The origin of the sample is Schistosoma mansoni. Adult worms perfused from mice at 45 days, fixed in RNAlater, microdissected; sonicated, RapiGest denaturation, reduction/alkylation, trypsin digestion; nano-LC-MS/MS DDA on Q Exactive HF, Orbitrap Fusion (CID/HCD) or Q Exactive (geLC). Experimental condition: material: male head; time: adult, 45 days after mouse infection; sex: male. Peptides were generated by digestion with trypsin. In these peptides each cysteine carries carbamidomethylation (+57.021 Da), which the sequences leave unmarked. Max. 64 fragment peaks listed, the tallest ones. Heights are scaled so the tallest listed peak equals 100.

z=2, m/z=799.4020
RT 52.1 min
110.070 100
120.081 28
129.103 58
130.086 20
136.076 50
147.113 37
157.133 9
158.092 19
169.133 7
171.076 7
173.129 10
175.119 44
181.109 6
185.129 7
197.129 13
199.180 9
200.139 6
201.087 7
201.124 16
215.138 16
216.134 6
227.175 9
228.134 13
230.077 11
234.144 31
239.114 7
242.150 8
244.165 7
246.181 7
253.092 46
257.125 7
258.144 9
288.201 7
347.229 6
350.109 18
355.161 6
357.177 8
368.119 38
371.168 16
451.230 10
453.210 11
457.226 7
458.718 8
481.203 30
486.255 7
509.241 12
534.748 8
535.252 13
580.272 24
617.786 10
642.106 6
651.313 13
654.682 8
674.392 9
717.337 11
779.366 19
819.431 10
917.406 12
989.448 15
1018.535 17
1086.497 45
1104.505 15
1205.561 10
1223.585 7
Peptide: HDDLVAQHTSFISK (firm)
Elemental formula: C70H108N20O23
Bond coverage: 12 of 13
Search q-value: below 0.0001
Residues whose order the peaks leave open: H1-D2
Peak labels: imm. H at 110.070 | imm. F at 120.081 | y1-H2O at 129.103 | y1-NH3 at 130.086 | y1 at 147.113 | internal IS-CO at 173.129 | internal IS at 201.124 | y2-H2O at 216.134 | y2 at 234.144 | internal HT at 239.114 | b2 at 253.092 | y3 at 347.229 | b3-H2O at 350.109 | b3 at 368.119 | a4 at 453.210 | b8++ at 458.718 | b4 at 481.203 | b9++ at 509.241 | b5 at 580.272 | b6 at 651.313 | b13-H2O++ at 717.337 | b7 at 779.366 | y7 at 819.431 | y9 at 1018.535 | b10-H2O at 1086.497 | b10 at 1104.505